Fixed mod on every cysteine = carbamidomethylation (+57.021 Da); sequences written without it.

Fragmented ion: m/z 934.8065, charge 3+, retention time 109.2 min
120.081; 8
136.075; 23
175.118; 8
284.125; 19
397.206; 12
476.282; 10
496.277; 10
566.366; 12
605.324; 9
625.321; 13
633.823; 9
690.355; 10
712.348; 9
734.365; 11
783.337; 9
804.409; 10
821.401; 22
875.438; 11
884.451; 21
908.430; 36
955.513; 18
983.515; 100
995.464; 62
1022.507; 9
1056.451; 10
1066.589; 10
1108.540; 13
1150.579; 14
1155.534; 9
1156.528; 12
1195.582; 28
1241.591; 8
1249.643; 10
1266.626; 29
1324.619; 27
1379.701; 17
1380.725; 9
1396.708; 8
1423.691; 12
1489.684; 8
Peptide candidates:
* RELEELNVPGEIVESLSSSEESITR	0.99
Chemical formula: C117H196N32O47
Calculated monoisotopic mass: 2801.3931 Da
Precursor error: +1.6 ppm
Matched intensity: 76%
From protein: Beta-casein (CSN2, P02666)
Protein's organism: Bos taurus
Precursor neutral mass: 2801.398 Da
Order not fixed by the main ion series: R1-N7, P9-E11, S22-T24
Assigned peaks:
120.081; 8 [?]
136.075; 23 [?]
175.118; 8 [y1]
284.125; 19 [int(PGE)]
397.206; 12 [int(PGEI)]
476.282; 10 [y4]
496.277; 10 [int(PGEIV)]
566.366; 12 [?]
605.324; 9 [y5]
625.321; 13 [int(PGEIVE)]
633.823; 9 [b11^2]
690.355; 10 [b12^2]
712.348; 9 [y13^2]
734.365; 11 [y6]
783.337; 9 [?]
804.409; 10 [b14^2]
821.401; 22 [y7]
875.438; 11 [?]
884.451; 21 [b7]
908.430; 36 [y8]
955.513; 18 [a8]
983.515; 100 [b8]
995.464; 62 [y9]
1022.507; 9 [?]
1056.451; 10 [?]
1066.589; 10 [?]
1108.540; 13 [y10]
1150.579; 14 [?]
1155.534; 9 [b21-NH3^2]
1156.528; 12 [?]
1195.582; 28 [y11]
1241.591; 8 [?]
1249.643; 10 [?]
1266.626; 29 [b11]
1324.619; 27 [y12]
1379.701; 17 [b12]
1380.725; 9 [?]
1396.708; 8 [?]
1423.691; 12 [y13]
1489.684; 8 [?]

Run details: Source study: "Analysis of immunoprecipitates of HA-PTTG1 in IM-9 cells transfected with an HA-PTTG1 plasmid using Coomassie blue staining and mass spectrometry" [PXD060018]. Species of origin: Homo sapiens. Proteolysis: trypsin. Precursors were fragmented using HCD; instrument: LTQ Orbitrap.